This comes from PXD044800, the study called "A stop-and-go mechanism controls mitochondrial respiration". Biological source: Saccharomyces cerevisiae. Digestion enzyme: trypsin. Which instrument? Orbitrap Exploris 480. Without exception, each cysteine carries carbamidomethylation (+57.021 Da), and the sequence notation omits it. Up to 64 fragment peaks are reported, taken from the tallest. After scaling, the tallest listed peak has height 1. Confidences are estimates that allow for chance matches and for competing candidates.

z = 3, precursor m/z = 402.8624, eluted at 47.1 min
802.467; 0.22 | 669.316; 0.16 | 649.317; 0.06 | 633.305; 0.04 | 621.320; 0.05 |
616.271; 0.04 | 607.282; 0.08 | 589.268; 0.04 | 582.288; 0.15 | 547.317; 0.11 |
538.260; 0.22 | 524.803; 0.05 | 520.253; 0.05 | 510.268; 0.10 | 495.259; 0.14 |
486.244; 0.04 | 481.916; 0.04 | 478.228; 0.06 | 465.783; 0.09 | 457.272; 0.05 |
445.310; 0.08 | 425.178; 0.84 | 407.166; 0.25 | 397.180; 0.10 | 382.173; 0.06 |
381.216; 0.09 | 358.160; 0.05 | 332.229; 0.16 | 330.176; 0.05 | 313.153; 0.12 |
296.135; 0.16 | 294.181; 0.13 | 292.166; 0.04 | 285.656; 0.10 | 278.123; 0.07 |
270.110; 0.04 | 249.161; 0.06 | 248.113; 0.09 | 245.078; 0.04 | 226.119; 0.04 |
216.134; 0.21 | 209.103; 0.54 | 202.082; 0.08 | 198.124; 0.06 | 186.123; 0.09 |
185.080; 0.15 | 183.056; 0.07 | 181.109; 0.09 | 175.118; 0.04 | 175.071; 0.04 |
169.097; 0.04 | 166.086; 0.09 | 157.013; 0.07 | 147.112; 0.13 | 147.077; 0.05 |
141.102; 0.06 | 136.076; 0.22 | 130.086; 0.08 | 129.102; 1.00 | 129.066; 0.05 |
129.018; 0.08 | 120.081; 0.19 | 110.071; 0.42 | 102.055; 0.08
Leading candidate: HASELSSNSKF
Match confidence: 99%
Modifications: none; Theoretical neutral mass: 1205.5677 Da; Precursor error: -1.9 ppm; Explained intensity: 56%; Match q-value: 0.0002; Order not shown by the fragments: H1-A2
Identified fragments:
| m/z | ion |
|---|---|
| 102.055 | E immonium |
| 110.071 | H immonium |
| 120.081 | F immonium |
| 147.077 | int SS-CO |
| 166.086 | y1 |
| 175.071 | int SS |
| 181.109 | a2 |
| 198.124 | int SK-H2O |
| 202.082 | int SN |
| 209.103 | b2 |
| 216.134 | int SK |
| 278.123 | b3-H2O |
| 294.181 | y2 |
| 296.135 | b3 |
| 313.153 | b6^2 |
| 330.176 | int NSK |
| 381.216 | y3 |
| 397.180 | a4 |
| 407.166 | b4-H2O |
| 425.178 | b4 |
| 478.228 | y4-NH3 |
| 495.259 | y4 |
| 510.268 | a5 |
| 520.253 | b5-H2O |
| 538.260 | b5 |
| 582.288 | y5 |
| 607.282 | b6-H2O |
| 669.316 | y6 |